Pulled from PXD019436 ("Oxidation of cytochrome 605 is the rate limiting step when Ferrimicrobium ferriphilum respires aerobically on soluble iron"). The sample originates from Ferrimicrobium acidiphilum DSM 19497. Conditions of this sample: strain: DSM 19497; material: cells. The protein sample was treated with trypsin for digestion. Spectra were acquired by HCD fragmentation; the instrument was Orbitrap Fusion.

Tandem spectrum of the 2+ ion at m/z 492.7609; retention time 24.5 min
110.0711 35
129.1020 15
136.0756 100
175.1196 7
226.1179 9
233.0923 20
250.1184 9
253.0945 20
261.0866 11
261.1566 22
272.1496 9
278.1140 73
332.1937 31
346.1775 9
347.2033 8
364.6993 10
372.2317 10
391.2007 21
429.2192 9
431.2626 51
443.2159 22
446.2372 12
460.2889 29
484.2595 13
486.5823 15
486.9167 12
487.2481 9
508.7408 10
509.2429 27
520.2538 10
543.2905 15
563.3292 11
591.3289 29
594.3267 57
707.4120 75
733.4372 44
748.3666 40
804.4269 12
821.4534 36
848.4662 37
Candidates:
#1 YNLYVANK [0.99]
Calculated monoisotopic mass: 983.5076 Da; Precursor mass error: -0.4 ppm; Explained intensity: 52%; Species: Ferrimicrobium acidiphilum; Specificity: one end was not made by the enzyme
Peak labels:
110.0711 35 ?
129.1020 15 y1-H2O
136.0756 100 Y immonium
175.1196 7 ?
226.1179 9 ?
233.0923 20 ?
250.1184 9 a2
253.0945 20 ?
261.0866 11 b2-NH3
261.1566 22 y2
272.1496 9 ?
278.1140 73 b2
332.1937 31 y3
346.1775 9 ?
347.2033 8 ?
364.6993 10 ?
372.2317 10 ?
391.2007 21 b3
429.2192 9 ?
431.2626 51 y4
443.2159 22 ?
446.2372 12 ?
460.2889 29 ?
484.2595 13 ?
486.5823 15 ?
486.9167 12 ?
487.2481 9 ?
508.7408 10 ?
509.2429 27 ?
520.2538 10 ?
543.2905 15 ?
563.3292 11 ?
591.3289 29 ?
594.3267 57 y5
707.4120 75 y6
733.4372 44 ?
748.3666 40 ?
804.4269 12 y7-NH3
821.4534 36 y7
848.4662 37 ?